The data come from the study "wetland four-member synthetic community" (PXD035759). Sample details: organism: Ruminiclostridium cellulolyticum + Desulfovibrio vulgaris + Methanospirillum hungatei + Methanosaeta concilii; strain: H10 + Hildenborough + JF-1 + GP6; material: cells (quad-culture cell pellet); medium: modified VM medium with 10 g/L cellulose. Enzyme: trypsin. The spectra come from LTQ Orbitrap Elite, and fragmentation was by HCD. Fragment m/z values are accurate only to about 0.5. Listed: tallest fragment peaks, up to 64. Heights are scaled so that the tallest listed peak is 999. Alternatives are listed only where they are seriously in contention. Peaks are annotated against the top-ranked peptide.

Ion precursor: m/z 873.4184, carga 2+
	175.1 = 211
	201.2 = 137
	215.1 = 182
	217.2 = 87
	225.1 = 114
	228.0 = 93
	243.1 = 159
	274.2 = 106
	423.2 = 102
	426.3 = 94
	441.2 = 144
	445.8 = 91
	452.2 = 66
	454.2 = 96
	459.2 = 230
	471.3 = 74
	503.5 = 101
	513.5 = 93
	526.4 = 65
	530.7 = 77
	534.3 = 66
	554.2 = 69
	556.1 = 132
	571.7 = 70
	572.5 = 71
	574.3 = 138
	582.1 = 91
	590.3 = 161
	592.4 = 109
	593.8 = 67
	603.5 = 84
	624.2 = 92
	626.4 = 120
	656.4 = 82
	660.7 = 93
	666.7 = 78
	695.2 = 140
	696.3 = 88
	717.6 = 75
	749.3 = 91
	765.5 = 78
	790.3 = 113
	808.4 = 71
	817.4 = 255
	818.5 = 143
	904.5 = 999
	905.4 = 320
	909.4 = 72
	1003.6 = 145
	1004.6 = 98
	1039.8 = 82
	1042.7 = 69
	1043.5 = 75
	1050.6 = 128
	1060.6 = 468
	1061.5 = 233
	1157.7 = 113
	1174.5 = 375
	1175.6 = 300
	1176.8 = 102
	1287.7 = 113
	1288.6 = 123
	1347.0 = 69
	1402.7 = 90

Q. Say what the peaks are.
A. [(175.1, "y1"), (274.2, "y2"), (817.4, "y7"), (904.5, "y8"), (1003.6, "y9"), (1060.6, "y10"), (530.7, "y10 2+"), (1174.5, "y11"), (1287.7, "y12"), (1402.7, "y13"), (243.1, "b2"), (459.2, "b4"), (572.5, "b5"), (1043.5, "y10-NH3"), (441.2, "b4-H2O"), (554.2, "b5-H2O"), (215.1, "a2"), (818.5, "y7 iso1"), (905.4, "y8 iso1"), (1004.6, "y9 iso1"), (1061.5, "y10 iso1"), (1175.6, "y11 iso1")]

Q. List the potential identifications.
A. ELTDLNGVSGNENEVR, probability 99%

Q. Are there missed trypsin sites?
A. The peptide contains none.

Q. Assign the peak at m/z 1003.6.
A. The annotation at m/z 1003.6 is y9, which stands for the last 9 residues (VSGNENEVR), charge 1+.

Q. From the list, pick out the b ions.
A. b2, b4 and b5.